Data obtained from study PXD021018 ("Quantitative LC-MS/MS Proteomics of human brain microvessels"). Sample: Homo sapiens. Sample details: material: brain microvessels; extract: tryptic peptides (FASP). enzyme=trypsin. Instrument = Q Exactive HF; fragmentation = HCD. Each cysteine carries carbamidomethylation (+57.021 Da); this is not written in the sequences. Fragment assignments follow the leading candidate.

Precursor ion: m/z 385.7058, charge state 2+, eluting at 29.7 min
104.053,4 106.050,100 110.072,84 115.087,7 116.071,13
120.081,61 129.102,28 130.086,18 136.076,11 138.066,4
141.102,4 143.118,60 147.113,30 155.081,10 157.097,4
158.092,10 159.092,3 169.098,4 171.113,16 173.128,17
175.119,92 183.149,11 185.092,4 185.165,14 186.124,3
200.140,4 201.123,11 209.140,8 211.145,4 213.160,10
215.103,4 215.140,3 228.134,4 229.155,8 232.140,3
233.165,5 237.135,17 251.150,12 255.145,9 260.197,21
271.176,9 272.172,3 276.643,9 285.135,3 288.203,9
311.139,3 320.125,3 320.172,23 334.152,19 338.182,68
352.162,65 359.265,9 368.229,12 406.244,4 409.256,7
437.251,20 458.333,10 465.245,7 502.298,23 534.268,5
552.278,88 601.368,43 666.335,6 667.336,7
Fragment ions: 106.050 y_1, 237.135 b_2, 437.251 b_4, 552.278 b_5, 276.643 b_5²⁺, 201.123 y_2-H2O, 209.140 a_2, 409.256 a_4, 110.072 Imm-H
Candidate: HVLSDLS (prob. 0.85)
Chemical formula: C33H55N9O12 | Precursor error: +0.0 ppm | Explained intensity: 29% | Source protein: Ufm1-specific protease 2 (UFSP2, Q9NUQ7)